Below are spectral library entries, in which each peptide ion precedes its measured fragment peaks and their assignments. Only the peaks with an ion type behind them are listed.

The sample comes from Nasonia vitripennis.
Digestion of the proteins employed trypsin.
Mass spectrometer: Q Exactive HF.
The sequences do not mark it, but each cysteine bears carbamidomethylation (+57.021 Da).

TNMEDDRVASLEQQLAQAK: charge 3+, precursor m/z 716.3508
(199.071 9) <b2-17>,
(201.123 14) <y2-17>,
(215.138 10) <int. LE-28>,
(216.098 53) <b2>,
(218.150 17) <y2>,
(243.134 6) <int. LE>,
(328.195 8) <y3-18>,
(329.181 9) <y3-17>,
(346.208 10) <y3>,
(417.245 27) <y4>,
(530.330 21) <y5>,
(641.368 7) <y6-17>,
(658.388 18) <y6>,
(769.423 16) <y7-17>,
(778.920 11) <y14(2+)>,
(779.423 14) <y14(2+)+i>,
(786.450 22) <y7>,
(836.435 19) <y15(2+)>,
(892.416 100) <b16-18(2+)>,
(900.955 26) <y16(2+)>,
(915.491 25) <y8>,
(966.477 47) <y17(2+)>,
(1032.429 9) <b9>,
(1101.473 6) <b10-18>,
(1102.453 9) <b10-17>,
(1115.614 7) <y10>,
(1119.469 10) <b10>,
(1232.549 8) <b11>,
(1361.602 9) <b12>
Probability: 99%